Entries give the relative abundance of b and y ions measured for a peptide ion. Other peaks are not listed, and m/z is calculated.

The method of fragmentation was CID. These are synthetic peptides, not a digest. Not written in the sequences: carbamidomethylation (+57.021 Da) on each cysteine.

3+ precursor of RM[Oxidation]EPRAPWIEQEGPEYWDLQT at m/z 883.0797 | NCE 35
{248.124, 1} y2
{304.144, 1} b2
{343.674, 2} b5 2+
{361.208, 1} y3
{379.192, 1} b6 2+
{427.719, 1} b7 2+
{433.186, 2} b3
{476.235, 1} y4
{520.758, 8} b8 2+
{577.300, 23} b9 2+
{641.822, 17} b10 2+
{662.314, 7} y5
{686.340, 1} b5
{705.851, 9} b11 2+
{757.377, 4} b6
{770.372, 51} b12 2+
{798.883, 19} b13 2+
{825.378, 4} y6
{847.409, 1} b14 2+
{854.430, 1} b7
{911.931, 34} b15 2+
{954.420, 1} y7
{993.462, 60} b16 2+
{1040.509, 1} b8
{1051.473, 4} y8
{1059.500, 1} y17 2+
{1086.502, 54} b17 2+
{1108.495, 10} y9
{1144.016, 73} b18 2+
{1153.594, 1} b9
{1172.548, 1} y19 2+
{1200.557, 100} b19 2+
{1237.537, 2} y10
{1264.587, 10} b20 2+
{1282.636, 1} b10
{1365.596, 2} y11
{1410.695, 1} b11
{1494.638, 2} y12
{1539.737, 1} b12
{1596.759, 1} b13
{1607.722, 1} y13
{1890.854, 1} y15
{1961.892, 1} y16

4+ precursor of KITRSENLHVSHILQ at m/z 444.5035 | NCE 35
{147.076, 58} y1
{167.117, 1} b4 3+
{172.121, 1} b3 2+
{196.127, 1} b5 3+
{239.141, 1} b6 3+
{242.186, 2} b2
{250.171, 1} b4 2+
{255.655, 1} y4 2+
{260.160, 23} y2
{277.156, 1} b7 3+
{278.492, 1} y7 3+
{299.171, 1} y5 2+
{316.187, 1} y8 3+
{343.234, 1} b3
{354.201, 1} y9 3+
{358.208, 1} b6 2+
{360.537, 20} b9 3+
{373.245, 6} y3
{397.216, 11} y10 3+
{415.230, 2} b7 2+
{417.235, 4} y7 2+
{426.226, 9} y11 3+
{471.772, 8} b8 2+
{478.260, 1} y12 3+
{499.335, 1} b4
{510.303, 2} y4
{530.799, 2} y9 2+
{540.301, 15} b9 2+
{549.637, 100} y14 3+
{589.836, 6} b10 2+
{595.320, 1} y10 2+
{597.336, 7} y5
{633.352, 6} b11 2+
{638.836, 2} y11 2+
{696.404, 9} y6
{701.881, 86} b12 2+
{715.410, 1} b6
{758.423, 63} b13 2+
{767.410, 1} y13 2+
{829.453, 1} b7
{833.463, 1} y7
{942.537, 1} b8
{946.547, 1} y8
{1079.596, 1} b9
{1178.664, 1} b10
{1265.696, 1} b11

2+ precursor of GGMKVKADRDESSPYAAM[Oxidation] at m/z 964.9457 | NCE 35
{308.127, 1} y3
{374.186, 3} b4
{471.191, 1} y4
{472.261, 1} b9 2+
{473.254, 5} b5
{529.774, 1} b10 2+
{568.244, 20} y5
{594.296, 1} b11 2+
{601.349, 3} b6
{637.812, 1} b12 2+
{655.276, 4} y6
{672.386, 1} b7
{681.328, 3} b13 2+
{729.854, 1} b14 2+
{742.308, 3} y7
{778.357, 2} y14 2+
{787.413, 10} b8
{811.386, 31} b15 2+
{842.404, 2} y15 2+
{846.904, 63} b16 2+
{871.350, 2} y8
{882.423, 100} b17 2+
{907.924, 2} y16 2+
{943.514, 3} b9
{986.377, 1} y9
{1058.541, 16} b10
{1142.478, 12} y10
{1187.584, 11} b11
{1257.505, 6} y11
{1274.616, 5} b12
{1328.542, 9} y12
{1361.648, 21} b13
{1456.637, 7} y13
{1458.701, 1} b14
{1555.706, 2} y14
{1621.764, 4} b15
{1692.801, 1} b16
{1763.838, 1} b17

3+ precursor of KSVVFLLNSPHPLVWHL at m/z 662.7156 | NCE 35
{216.134, 2} b2
{228.124, 1} y3 2+
{269.161, 11} y2
{281.173, 3} b5 2+
{315.203, 4} b3
{334.200, 1} y5 2+
{382.726, 4} y6 2+
{394.257, 2} b7 2+
{414.271, 9} b4
{451.256, 12} y7 2+
{451.279, 12} b8 2+
{455.240, 15} y3
{494.795, 2} b9 2+
{499.782, 9} y8 2+
{543.298, 9} y9 2+
{543.321, 9} b10 2+
{554.309, 8} y4
{561.340, 8} b5
{600.320, 15} y10 2+
{611.851, 41} b11 2+
{656.862, 2} y11 2+
{667.393, 1} y5
{674.424, 8} b6
{713.404, 27} y12 2+
{716.919, 4} b13 2+
{764.445, 57} y6
{766.453, 31} b14 2+
{786.938, 69} y13 2+
{787.508, 69} b7
{836.472, 36} y14 2+
{859.493, 33} b15 2+
{886.006, 33} y15 2+
{901.504, 9} y7
{901.551, 9} b8
{928.023, 14} b16 2+
{929.522, 100} y16 2+
{988.583, 8} b9
{998.557, 17} y8
{1085.589, 9} y9
{1085.635, 9} b10
{1199.632, 8} y10
{1222.694, 3} b11
{1312.716, 4} y11
{1425.800, 1} y12
{1432.831, 1} b13
{1531.900, 1} b14
{1572.869, 1} y13
{1671.937, 1} y14

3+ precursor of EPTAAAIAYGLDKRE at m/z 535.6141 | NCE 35
{216.632, 1} y3 2+
{227.103, 1} b2
{274.145, 1} y4 2+
{304.162, 1} y2
{328.150, 1} b3
{330.687, 1} y5 2+
{359.198, 1} y6 2+
{399.187, 1} b4
{432.257, 3} y3
{440.730, 4} y7 2+
{470.225, 1} b5
{476.248, 14} y8 2+
{541.262, 1} b6
{547.283, 3} y4
{568.309, 54} y10 2+
{603.828, 100} y11 2+
{639.346, 11} y12 2+
{654.346, 1} b7
{660.367, 1} y5
{689.870, 27} y13 2+
{717.389, 1} y6
{725.383, 1} b8
{729.391, 14} b14 2+
{738.396, 1} y14 2+
{880.452, 1} y7
{945.468, 1} b10
{951.489, 1} y8
{1135.611, 1} y10
{1173.579, 1} b12
{1206.648, 1} y11

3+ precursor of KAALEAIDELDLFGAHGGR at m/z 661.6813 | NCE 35
{200.139, 1} b2
{213.614, 5} y4 2+
{232.140, 3} y2
{249.133, 3} y5 2+
{257.155, 2} b5 2+
{271.176, 3} b3
{277.643, 7} y6 2+
{289.162, 18} y3
{349.216, 2} b7 2+
{351.178, 19} y7 2+
{384.261, 10} b4
{406.729, 4} b8 2+
{407.720, 29} y8 2+
{426.221, 27} y4
{465.233, 8} y9 2+
{471.251, 13} b9 2+
{497.258, 22} y5
{513.303, 15} b5
{527.793, 10} b10 2+
{554.279, 100} y6
{584.340, 19} b6
{585.306, 37} b11 2+
{586.296, 28} y11 2+
{641.848, 58} b12 2+
{643.810, 47} y12 2+
{697.424, 28} b7
{700.352, 21} y13 2+
{701.348, 70} y7
{715.382, 17} b13 2+
{735.870, 20} y14 2+
{743.893, 21} b14 2+
{779.412, 21} b15 2+
{800.392, 28} y15 2+
{812.451, 22} b8
{814.432, 37} y8
{847.941, 19} b16 2+
{856.934, 20} y16 2+
{876.452, 10} b17 2+
{892.452, 82} y17 2+
{904.963, 24} b18 2+
{927.971, 56} y18 2+
{929.459, 41} y9
{941.494, 25} b9
{1042.543, 6} y10
{1054.578, 8} b10
{1169.605, 32} b11
{1171.585, 8} y11
{1282.689, 11} b12
{1286.612, 4} y12
{1399.696, 1} y13
{1429.757, 2} b13
{1470.734, 1} y14
{1486.779, 1} b14
{1557.816, 2} b15
{1783.897, 1} y17

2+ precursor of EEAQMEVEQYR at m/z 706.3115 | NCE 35
{259.092, 4} b2
{330.130, 2} b3
{338.182, 27} y2
{412.201, 3} y6 2+
{458.188, 7} b4
{466.241, 38} y3
{477.721, 2} y7 2+
{541.750, 11} y8 2+
{577.269, 24} y9 2+
{589.229, 12} b5
{595.283, 100} y4
{694.352, 64} y5
{718.271, 6} b6
{817.340, 20} b7
{823.394, 72} y6
{946.382, 10} b8
{954.435, 69} y7
{1074.441, 11} b9
{1082.494, 12} y8
{1153.531, 16} y9
{1237.504, 7} b10

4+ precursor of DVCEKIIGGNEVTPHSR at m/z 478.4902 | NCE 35
{166.092, 1} y4 3+
{175.119, 2} y1
{200.109, 1} y3 2+
{215.103, 20} b2
{248.635, 5} y4 2+
{262.151, 2} y2
{299.159, 4} y5 2+
{313.826, 2} y8 3+
{316.639, 1} b5 2+
{332.833, 4} y9 3+
{348.693, 8} y6 2+
{351.841, 13} y10 3+
{373.181, 10} b6 2+
{375.133, 6} b3
{389.535, 84} y11 3+
{399.210, 3} y3
{413.214, 5} y7 2+
{427.230, 10} y12 3+
{429.723, 35} b7 2+
{458.234, 12} b8 2+
{470.236, 30} y8 2+
{486.745, 3} b9 2+
{496.263, 13} y4
{498.746, 15} y9 2+
{504.176, 7} b4
{512.943, 29} y14 3+
{527.257, 100} y10 2+
{550.603, 5} b15 3+
{579.614, 8} b16 3+
{583.799, 49} y11 2+
{597.310, 13} y5
{599.309, 5} y16 3+
{608.287, 6} b11 2+
{632.271, 15} b5
{640.341, 3} y12 2+
{657.822, 2} b12 2+
{696.379, 4} y6
{745.355, 46} b6
{756.872, 1} b14 2+
{825.401, 1} b15 2+
{825.421, 1} y7
{858.439, 4} b7
{915.460, 1} b8
{939.464, 1} y8
{972.482, 1} b9
{996.486, 1} y9
{1166.591, 1} y11
{1215.567, 1} b11

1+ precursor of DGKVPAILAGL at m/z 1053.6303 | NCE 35
{301.151, 1} b3
{373.245, 2} y4
{400.219, 5} b4
{486.329, 3} y5
{497.272, 1} b5
{557.366, 1} y6
{568.309, 6} b6
{654.419, 100} y7
{681.393, 41} b7
{753.487, 12} y8
{794.477, 49} b8
{865.514, 89} b9
{881.582, 9} y9
{922.536, 49} b10
{938.603, 40} y10

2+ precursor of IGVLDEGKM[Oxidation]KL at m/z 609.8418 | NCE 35
{260.197, 6} y2
{270.181, 24} b3
{361.199, 2} y6 2+
{383.265, 7} b4
{407.232, 14} y3
{418.713, 4} y7 2+
{475.255, 28} y8 2+
{480.247, 5} b9 2+
{498.292, 31} b5
{524.789, 35} y9 2+
{535.327, 11} y4
{544.294, 100} b10 2+
{553.300, 88} y10 2+
{592.349, 37} y5
{627.335, 7} b6
{684.356, 2} b7
{721.391, 40} y6
{812.451, 19} b8
{836.418, 54} y7
{949.502, 36} y8
{959.487, 25} b9
{1048.571, 2} y9
{1087.582, 3} b10
{1105.592, 4} y10

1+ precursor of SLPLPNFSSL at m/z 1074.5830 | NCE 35
{306.166, 1} y3
{411.260, 2} b4
{453.234, 1} y4
{508.313, 1} b5
{567.277, 1} y5
{622.356, 1} b6
{664.330, 88} y6
{769.424, 6} b7
{777.414, 2} y7
{856.456, 10} b8
{874.467, 100} y8
{943.488, 7} b9
{987.551, 1} y9

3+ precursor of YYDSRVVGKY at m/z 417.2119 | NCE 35
{182.081, 3} y1
{184.102, 1} y3 2+
{233.637, 1} y4 2+
{283.171, 1} y5 2+
{310.176, 1} y2
{327.134, 12} b2
{343.151, 1} b5 2+
{361.221, 1} y6 2+
{367.198, 3} y3
{392.685, 1} b6 2+
{404.737, 25} y7 2+
{442.161, 8} b3
{442.219, 8} b7 2+
{462.251, 100} y8 2+
{466.266, 2} y4
{529.193, 1} b4
{534.777, 2} b9 2+
{543.783, 40} y9 2+
{565.334, 1} y5
{685.294, 1} b5
{721.436, 1} y6
{784.362, 1} b6
{808.468, 1} y7
{883.431, 1} b7
{940.452, 1} b8